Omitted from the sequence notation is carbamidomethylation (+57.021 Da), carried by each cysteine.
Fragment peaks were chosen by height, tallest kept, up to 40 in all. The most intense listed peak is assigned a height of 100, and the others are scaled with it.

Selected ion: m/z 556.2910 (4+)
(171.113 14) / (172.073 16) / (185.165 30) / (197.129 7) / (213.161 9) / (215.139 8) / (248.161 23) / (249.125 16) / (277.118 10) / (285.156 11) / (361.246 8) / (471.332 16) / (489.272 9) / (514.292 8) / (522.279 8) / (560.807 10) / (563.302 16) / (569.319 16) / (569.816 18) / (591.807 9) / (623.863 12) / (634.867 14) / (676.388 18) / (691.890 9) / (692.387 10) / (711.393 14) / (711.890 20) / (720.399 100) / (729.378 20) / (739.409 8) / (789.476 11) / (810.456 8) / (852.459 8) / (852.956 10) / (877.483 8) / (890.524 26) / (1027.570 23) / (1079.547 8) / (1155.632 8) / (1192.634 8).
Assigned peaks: 249.13 [a2], 277.12 [b2], 471.33 [y4], 623.86 [y10 2+], 852.46 [y14 2+], 852.96 [y14 2+ M+1]
Candidates, best first:
- FEELNDDLFRETLEPVKK (about even, 60%)
- other (about even, 40%)
Neutral mass: 2221.135 Da
Probable second peptide in the scan: GGIGNIQHTLISDITK/3 at m/z 556.31, with 248.16 [y2], 285.16 [b4], 361.25 [y3], 563.30 [y5], 676.39 [y6], 789.48 [y7], 890.52 [y8], 1155.63 [y10]

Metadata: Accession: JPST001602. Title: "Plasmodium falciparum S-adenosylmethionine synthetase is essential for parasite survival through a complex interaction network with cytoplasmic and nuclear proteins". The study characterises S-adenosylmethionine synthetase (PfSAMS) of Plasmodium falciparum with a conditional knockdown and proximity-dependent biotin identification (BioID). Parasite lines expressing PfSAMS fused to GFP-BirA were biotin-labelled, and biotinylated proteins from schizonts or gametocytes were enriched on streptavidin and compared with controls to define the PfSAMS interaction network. Biotin labelling (50 µM); streptavidin bead enrichment; SP3 tryptic digestion; nanoLC on HSS-T3 C18 with a 40-min gradient; Orbitrap Exploris 480 positive-mode DDA Top10; label-free quantification in MaxQuant; three technical replicates. Experimental condition: organism: Plasmodium falciparum; strain: NF54; extract: streptavidin pull-down of biotinylated proteins; method: nanoLC-MS/MS Orbitrap Exploris 480 DDA positive mode. The protease here was trypsin. Fragmentation type: HCD.